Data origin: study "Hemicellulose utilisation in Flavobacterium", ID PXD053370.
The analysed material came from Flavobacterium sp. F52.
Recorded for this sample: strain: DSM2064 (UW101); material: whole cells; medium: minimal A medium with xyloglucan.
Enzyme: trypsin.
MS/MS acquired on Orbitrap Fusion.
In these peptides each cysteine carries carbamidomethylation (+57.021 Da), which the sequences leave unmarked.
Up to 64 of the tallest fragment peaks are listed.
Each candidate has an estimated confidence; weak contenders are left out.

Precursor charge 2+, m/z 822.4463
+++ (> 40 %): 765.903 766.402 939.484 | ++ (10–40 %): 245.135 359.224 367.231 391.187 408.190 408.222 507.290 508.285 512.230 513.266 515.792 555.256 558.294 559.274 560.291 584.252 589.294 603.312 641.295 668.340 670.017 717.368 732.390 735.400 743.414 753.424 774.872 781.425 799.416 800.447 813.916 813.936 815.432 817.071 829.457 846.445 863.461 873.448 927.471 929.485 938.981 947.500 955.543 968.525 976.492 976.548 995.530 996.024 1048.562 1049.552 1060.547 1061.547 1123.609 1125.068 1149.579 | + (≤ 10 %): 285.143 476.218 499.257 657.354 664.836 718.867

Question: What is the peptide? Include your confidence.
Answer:
1) IPFYFLQDIVFNK: confident, 99%

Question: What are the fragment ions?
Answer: 408.190 [PFY internal], 408.222 [y3], 507.290 [y4], 555.256 [PFYF internal], 668.340 [b5], 717.368 [y11(2+)], 735.400 [y6], 765.903 [y12(2+)], 766.402 [y12(2+) M+1], 781.425 [b6], 813.936 [prec-NH3(2+)], 863.461 [y7], 976.548 [y8], 1123.609 [y9]